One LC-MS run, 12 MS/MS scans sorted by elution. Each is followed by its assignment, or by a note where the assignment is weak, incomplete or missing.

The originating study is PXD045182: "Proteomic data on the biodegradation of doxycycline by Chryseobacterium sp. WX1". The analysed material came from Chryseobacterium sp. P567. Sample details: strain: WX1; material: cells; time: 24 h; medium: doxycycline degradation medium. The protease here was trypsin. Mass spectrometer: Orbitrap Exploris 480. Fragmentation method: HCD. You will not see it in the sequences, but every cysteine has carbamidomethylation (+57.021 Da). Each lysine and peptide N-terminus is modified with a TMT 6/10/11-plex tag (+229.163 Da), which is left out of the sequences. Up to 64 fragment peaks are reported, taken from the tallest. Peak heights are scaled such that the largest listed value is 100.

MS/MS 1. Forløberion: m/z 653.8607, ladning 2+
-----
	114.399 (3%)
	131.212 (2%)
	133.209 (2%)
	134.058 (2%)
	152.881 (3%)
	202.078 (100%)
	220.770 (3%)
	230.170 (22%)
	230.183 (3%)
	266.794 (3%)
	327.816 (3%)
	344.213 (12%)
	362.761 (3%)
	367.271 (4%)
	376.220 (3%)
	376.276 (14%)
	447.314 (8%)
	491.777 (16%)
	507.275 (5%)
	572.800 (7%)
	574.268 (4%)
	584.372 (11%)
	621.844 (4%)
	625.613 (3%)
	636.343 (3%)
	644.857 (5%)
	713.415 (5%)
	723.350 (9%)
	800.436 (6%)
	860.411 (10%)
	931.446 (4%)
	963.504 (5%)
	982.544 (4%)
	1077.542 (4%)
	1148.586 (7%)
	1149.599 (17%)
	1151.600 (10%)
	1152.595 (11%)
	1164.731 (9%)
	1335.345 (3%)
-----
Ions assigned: {"y1+": 376.276, "y2+": 447.314, "y3+": 584.372, "y4+": 713.415, "y6+": 963.504, "b1+": 344.213, "b2+": 507.275, "b4+": 723.350, "b5+": 860.411, "b6+": 931.446, "parent-H2O++": 644.857, "tag ion": 230.170}
Candidate peptides:
1. NYSEHAK, probability 95%

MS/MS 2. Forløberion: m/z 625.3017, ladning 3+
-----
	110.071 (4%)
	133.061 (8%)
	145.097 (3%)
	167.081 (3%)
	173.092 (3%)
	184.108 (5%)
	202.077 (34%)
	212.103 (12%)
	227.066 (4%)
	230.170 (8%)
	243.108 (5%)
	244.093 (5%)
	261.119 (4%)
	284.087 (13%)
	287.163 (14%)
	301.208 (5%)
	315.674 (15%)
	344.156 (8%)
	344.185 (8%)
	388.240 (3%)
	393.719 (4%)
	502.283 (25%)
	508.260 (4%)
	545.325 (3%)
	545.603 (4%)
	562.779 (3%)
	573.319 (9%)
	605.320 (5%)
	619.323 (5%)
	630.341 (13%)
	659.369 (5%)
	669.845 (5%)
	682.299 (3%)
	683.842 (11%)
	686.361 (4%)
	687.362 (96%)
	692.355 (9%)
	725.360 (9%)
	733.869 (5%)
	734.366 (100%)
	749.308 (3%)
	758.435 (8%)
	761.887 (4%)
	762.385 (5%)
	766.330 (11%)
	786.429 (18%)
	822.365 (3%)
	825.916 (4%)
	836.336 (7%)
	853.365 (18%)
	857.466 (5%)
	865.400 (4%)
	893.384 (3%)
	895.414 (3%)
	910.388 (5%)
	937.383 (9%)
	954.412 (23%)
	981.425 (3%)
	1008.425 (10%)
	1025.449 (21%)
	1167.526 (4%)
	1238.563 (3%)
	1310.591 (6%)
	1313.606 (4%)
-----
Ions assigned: no assignments
Candidate peptides: unidentified

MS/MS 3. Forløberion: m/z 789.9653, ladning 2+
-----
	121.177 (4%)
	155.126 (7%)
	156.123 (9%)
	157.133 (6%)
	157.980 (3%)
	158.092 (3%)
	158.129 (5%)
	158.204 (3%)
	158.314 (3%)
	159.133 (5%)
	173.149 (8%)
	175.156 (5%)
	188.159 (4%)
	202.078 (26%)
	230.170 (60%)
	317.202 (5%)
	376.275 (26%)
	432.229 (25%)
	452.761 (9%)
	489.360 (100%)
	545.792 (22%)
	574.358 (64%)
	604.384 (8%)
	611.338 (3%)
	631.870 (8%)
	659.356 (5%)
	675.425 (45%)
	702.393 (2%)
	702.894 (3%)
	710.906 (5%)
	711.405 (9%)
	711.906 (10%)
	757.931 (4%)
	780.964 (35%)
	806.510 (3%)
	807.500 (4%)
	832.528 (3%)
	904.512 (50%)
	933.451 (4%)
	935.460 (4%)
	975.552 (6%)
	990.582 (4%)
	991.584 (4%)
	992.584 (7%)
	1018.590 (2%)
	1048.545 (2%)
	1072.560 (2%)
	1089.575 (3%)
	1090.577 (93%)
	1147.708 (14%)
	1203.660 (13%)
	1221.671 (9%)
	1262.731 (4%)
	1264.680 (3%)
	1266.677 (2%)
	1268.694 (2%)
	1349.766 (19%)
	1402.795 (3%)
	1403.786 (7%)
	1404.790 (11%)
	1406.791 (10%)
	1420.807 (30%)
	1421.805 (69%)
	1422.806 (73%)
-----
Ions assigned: {"y1+": 376.275, "y2+": 489.360, "y3+": 604.384, "y4+": 675.425, "y6+": 1147.708, "y6++": 574.358, "y7+": 1262.731, "y7++": 631.870, "b1+": 317.202, "b2+": 432.229, "b4+": 904.512, "b4++": 452.761, "b5+": 975.552, "b6+": 1090.577, "b6++": 545.792, "b7+": 1203.660, "b6-H2O+": 1072.560, "parent-H2O++": 780.964, "int DKDA": 659.356, "tag ion": 230.170}
Candidate peptides:
1. SDKDADLK, probability 70%

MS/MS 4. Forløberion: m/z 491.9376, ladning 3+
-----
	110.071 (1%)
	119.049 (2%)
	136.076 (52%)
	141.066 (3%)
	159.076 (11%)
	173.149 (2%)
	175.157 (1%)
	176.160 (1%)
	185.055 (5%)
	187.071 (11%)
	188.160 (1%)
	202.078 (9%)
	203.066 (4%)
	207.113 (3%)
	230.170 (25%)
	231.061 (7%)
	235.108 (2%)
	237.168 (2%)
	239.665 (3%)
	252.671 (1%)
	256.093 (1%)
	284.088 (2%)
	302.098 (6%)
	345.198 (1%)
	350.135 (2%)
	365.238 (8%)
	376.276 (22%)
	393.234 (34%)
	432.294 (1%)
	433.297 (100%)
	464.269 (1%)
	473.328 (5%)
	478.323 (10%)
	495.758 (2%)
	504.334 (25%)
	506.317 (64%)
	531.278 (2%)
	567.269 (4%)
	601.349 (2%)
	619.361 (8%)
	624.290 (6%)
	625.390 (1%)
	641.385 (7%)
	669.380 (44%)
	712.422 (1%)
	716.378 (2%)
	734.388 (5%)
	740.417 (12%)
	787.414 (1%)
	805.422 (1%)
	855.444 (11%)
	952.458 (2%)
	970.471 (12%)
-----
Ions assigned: {"y1+": 376.276, "y2+": 433.297, "y3+": 504.334, "y3++": 252.671, "y4+": 619.361, "y5+": 734.388, "y6+": 805.422, "b1+": 393.234, "b2+": 506.317, "b3+": 669.380, "b4+": 740.417, "b5+": 855.444, "b6+": 970.471, "y4-H2O+": 601.349, "y5-H2O+": 716.378, "y6-H2O+": 787.414, "b6-H2O+": 952.458, "a1+": 365.238, "a2+": 478.323, "a3+": 641.385, "a4+": 712.422, "int AD-CO": 159.076, "int AD": 187.071, "int DD-CO": 203.066, "int YA-CO": 207.113, "int DD": 231.061, "int YA": 235.108, "int ADD": 302.098, "int YAD": 350.135, "immonium Y": 136.076, "tag ion": 230.170}
Candidate peptides:
1. YIYADDAGK, probability 99%

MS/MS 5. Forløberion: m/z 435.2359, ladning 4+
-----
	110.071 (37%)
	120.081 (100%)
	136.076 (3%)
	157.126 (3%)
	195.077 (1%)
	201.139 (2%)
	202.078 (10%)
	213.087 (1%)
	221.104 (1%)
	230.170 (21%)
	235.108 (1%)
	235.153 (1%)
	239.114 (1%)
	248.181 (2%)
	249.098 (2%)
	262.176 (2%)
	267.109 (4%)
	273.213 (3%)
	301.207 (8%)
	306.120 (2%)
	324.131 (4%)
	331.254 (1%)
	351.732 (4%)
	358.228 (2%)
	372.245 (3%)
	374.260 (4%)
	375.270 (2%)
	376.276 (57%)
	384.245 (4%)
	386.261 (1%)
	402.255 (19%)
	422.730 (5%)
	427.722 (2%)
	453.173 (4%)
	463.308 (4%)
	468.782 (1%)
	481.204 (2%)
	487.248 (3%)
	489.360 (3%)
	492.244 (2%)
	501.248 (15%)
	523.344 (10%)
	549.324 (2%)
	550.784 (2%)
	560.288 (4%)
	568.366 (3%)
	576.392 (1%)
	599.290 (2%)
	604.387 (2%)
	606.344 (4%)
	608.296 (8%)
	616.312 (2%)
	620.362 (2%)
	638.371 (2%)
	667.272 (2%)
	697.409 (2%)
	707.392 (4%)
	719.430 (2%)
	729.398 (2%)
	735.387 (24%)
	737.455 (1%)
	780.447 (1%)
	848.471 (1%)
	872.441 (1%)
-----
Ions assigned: {"y1+": 376.276, "y2+": 523.344, "y2++": 262.176, "y3+": 638.371, "b1+": 301.207, "b2+": 402.255, "b3+": 549.324, "b4+": 606.344, "b5+": 735.387, "b6+": 872.441, "b7++": 501.248, "b8++": 550.784, "b9++": 608.296, "y3-H2O+": 620.362, "y4-H2O+": 719.430, "y5-H2O+": 848.471, "b2-H2O+": 384.245, "b6-H2O++": 427.722, "b7-H2O++": 492.244, "b9-H2O++": 599.290, "a1+": 273.213, "a2+": 374.260, "a5+": 707.392, "int EH-CO": 239.114, "int EH-H2O": 249.098, "int EH": 267.109, "int GEH-H2O": 306.120, "int GEH": 324.131, "int GEHE": 453.173, "int HEVD": 481.204, "immonium H": 110.071, "immonium F": 120.081, "tag ion": 230.170}
Candidate peptides:
1. ATFGEHEVDFK, probability 99%

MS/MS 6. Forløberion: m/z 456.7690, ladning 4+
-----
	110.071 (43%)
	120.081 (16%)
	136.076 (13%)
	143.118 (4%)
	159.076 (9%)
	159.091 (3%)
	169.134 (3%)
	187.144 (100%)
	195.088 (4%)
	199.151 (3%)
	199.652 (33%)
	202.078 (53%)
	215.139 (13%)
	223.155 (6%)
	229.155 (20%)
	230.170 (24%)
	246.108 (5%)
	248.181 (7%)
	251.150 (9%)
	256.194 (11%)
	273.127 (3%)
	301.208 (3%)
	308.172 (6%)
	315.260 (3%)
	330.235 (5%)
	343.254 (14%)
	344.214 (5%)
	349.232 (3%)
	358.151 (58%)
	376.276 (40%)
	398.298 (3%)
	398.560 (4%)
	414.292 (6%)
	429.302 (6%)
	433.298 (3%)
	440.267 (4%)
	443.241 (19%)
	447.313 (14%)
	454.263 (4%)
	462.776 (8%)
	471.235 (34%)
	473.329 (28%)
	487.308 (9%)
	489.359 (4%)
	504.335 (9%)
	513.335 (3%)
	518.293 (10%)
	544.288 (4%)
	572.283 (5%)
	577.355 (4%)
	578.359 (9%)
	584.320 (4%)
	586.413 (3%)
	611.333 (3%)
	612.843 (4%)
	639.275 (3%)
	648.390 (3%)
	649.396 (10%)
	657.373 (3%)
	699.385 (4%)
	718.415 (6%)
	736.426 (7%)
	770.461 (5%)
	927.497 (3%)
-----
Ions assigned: {"y1+": 376.276, "y2+": 504.335, "b1+": 301.208, "b2+": 414.292, "b5+": 770.461, "b6++": 454.263, "b7++": 518.293, "b8++": 611.333, "y2-NH3+": 487.308, "immonium H": 110.071, "immonium W": 159.091, "tag ion": 230.170}
Candidate peptides:
1. AILQDHQWVQK, probability 95%

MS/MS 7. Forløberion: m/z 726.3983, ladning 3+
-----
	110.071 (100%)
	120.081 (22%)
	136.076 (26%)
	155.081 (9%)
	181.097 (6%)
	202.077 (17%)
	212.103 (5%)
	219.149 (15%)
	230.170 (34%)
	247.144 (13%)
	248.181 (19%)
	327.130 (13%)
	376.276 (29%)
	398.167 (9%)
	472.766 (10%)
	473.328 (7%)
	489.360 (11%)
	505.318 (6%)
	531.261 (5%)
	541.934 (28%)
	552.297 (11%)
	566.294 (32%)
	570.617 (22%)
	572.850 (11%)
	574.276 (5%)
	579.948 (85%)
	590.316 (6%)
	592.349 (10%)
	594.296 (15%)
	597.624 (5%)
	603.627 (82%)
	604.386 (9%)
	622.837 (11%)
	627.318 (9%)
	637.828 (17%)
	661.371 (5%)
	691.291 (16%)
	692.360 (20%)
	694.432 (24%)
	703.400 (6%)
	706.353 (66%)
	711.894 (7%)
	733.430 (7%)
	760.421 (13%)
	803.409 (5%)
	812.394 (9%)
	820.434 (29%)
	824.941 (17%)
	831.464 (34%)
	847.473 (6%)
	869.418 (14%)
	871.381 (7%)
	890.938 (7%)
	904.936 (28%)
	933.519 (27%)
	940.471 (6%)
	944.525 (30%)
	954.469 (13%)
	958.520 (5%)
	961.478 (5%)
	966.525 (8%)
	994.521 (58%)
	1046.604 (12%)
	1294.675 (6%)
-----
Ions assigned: {"y1+": 376.276, "y2+": 505.318, "y3+": 592.349, "y5+": 820.434, "y6+": 933.519, "y7+": 1046.604, "b3+": 590.316, "b4+": 703.400, "b5+": 760.421, "b6+": 831.464, "b7+": 994.521, "b8++": 566.294, "b9++": 622.837, "y5-NH3+": 803.409, "a7+": 966.525, "immonium H": 110.071, "immonium Y": 136.076, "tag ion": 230.170}
Candidate peptides:
1. QTMLGAYHLINNSEK, probability 99%

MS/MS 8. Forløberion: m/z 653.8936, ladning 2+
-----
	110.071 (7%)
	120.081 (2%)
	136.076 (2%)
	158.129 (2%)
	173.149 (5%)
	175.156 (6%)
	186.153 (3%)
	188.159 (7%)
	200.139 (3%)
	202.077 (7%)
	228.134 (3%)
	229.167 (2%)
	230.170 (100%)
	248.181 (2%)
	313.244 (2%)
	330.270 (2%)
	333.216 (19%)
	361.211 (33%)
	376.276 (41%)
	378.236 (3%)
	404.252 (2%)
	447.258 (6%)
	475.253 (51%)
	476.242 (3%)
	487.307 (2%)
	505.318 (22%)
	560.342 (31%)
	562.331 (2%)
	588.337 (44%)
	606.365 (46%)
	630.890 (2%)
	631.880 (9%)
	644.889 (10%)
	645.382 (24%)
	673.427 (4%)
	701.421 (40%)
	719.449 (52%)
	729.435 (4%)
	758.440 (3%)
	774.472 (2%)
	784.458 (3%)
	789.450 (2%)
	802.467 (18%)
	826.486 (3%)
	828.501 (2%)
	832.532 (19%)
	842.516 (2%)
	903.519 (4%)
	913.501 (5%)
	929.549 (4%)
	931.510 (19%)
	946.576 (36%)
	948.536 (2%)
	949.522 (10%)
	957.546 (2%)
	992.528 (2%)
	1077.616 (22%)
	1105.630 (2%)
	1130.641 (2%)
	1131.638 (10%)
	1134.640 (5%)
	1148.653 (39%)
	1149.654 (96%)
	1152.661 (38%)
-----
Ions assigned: {"y1+": 376.276, "y2+": 505.318, "y3+": 606.365, "y4+": 719.449, "y5+": 832.532, "y6+": 946.576, "b1+": 361.211, "b2+": 475.253, "b3+": 588.337, "b4+": 701.421, "b5+": 802.467, "b6+": 931.510, "y2-H2O+": 487.307, "y6-NH3+": 929.549, "b5-H2O+": 784.458, "b6-H2O+": 913.501, "a1+": 333.216, "a2+": 447.258, "a3+": 560.342, "a4+": 673.427, "a5+": 774.472, "a6+": 903.519, "parent-H2O++": 644.889, "parent-NH3++": 645.382, "int NI-CO": 200.139, "int NI": 228.134, "tag ion": 230.170}
Candidate peptides:
1. MNILTEK, probability 90%

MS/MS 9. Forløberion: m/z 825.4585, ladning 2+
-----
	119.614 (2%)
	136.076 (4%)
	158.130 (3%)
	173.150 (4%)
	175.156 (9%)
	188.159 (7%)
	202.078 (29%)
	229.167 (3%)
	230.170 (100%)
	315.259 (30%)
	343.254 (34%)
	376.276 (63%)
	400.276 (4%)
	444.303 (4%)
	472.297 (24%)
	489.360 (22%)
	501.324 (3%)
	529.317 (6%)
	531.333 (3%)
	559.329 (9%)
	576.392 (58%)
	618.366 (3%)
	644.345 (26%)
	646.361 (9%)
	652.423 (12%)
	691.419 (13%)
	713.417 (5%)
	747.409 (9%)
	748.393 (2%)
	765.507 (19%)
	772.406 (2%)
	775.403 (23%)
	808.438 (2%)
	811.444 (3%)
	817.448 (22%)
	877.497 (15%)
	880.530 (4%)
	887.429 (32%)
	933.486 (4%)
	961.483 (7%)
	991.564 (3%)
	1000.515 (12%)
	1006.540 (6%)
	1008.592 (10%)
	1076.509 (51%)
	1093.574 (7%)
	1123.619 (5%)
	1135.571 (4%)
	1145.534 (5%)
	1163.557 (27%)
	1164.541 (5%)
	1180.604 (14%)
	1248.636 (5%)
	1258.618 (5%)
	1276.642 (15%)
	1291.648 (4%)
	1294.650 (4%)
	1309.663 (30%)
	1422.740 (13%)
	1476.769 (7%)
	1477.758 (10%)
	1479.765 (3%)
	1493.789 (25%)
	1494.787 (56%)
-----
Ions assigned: no assignments
Candidate peptides: unidentified

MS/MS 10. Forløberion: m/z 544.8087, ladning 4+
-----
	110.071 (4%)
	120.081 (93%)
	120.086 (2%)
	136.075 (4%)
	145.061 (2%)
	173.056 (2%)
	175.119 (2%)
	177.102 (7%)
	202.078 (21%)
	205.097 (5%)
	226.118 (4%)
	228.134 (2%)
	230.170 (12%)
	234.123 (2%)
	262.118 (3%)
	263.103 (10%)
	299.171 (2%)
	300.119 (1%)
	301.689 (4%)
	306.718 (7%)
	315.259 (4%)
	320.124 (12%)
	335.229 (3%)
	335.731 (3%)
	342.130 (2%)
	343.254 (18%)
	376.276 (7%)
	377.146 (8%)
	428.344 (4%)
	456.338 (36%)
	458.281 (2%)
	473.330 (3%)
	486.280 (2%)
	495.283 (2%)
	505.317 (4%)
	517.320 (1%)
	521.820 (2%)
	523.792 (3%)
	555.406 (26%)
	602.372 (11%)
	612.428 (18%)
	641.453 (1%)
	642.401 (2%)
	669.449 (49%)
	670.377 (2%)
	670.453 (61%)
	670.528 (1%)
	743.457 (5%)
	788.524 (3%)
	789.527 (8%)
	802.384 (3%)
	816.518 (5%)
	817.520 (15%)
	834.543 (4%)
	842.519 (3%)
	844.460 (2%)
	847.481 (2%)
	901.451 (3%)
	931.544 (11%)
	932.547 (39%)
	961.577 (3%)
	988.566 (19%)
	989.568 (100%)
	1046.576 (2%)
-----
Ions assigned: {"y1+": 376.276, "y2+": 505.317, "y3+": 602.372, "y3++": 301.689, "b1+": 343.254, "b5+": 743.457, "b6+": 842.519, "b8+": 1046.576, "a1+": 315.259, "int LNA": 299.171, "tag ion": 230.170}
Candidate peptides:
1. IATLDVM(ox)GVLNAMPEK, probability 85%

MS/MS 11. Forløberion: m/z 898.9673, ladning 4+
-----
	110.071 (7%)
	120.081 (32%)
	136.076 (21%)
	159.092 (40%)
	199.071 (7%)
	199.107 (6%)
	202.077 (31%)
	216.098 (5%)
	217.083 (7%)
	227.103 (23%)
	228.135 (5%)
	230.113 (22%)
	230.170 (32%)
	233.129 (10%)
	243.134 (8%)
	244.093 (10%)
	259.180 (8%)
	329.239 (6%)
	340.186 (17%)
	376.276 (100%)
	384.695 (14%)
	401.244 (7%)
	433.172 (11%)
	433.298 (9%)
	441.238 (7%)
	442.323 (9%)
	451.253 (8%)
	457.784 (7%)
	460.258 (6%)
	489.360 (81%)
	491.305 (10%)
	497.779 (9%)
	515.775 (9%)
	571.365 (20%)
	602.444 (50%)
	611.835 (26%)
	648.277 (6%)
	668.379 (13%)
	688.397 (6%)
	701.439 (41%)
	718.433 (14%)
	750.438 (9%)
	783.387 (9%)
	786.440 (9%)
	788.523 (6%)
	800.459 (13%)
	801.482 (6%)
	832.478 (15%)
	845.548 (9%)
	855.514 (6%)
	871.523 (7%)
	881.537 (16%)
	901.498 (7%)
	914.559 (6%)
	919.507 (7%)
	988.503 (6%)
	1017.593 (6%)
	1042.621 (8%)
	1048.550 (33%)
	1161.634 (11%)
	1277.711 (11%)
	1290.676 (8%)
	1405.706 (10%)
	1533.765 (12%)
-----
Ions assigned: {"y1+": 376.276, "y2+": 489.360, "y3+": 602.444, "y4+": 788.523, "y5+": 845.548, "y7+": 1017.593, "y9+": 1277.711, "b1+": 329.239, "b2+": 442.323, "b3+": 571.365, "b4+": 718.433, "b5+": 832.478, "b6+": 919.507, "b7+": 1048.550, "b8+": 1161.634, "b9+": 1290.676, "b10+": 1405.706, "b11+": 1533.765, "b6-H2O+": 901.498, "int SE-H2O": 199.071, "int PE-CO": 199.107, "int NT": 216.098, "int SE": 217.083, "int PE": 227.103, "int LN": 228.135, "int IE": 243.134, "int DQ": 244.093, "int PEL": 340.186, "int DPYG": 433.172, "immonium F": 120.081, "immonium Y": 136.076, "immonium W": 159.092, "tag ion": 230.170}
Candidate peptides:
1. VIEFNSELEDQPELLNTDPYGDGWIIK, probability 99%

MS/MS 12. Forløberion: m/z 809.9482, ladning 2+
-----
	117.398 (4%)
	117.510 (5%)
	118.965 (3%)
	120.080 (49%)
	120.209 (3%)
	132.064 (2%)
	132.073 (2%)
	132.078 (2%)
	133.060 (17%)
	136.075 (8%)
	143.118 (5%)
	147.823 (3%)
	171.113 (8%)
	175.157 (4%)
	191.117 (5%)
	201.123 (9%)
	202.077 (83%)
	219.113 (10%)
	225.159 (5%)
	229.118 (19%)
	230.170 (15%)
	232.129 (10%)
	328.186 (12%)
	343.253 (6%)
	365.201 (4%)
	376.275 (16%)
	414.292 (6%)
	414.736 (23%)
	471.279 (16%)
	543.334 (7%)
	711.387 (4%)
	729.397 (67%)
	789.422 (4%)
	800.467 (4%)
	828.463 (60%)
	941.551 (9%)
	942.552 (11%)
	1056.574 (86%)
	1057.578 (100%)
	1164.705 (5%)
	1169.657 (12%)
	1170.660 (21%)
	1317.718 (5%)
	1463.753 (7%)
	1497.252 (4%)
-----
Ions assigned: {"y1+": 133.060, "y2+": 232.129, "b1+": 343.253, "b2+": 414.292, "b3+": 543.334, "b5+": 729.397, "b6+": 828.463, "b7+": 941.551, "b8+": 1056.574, "b9+": 1169.657, "b5-H2O+": 711.387, "a6+": 800.467, "int AV-CO": 143.118, "int AV": 171.113, "int FA-CO": 191.117, "int EV-CO": 201.123, "int FA": 219.113, "int EV": 229.118, "int VID": 328.186, "immonium F": 120.080, "tag ion": 230.170, "b8+ 13C": 1057.578}
Candidate peptides:
1. LAEGEVIDIFAVN, probability 99%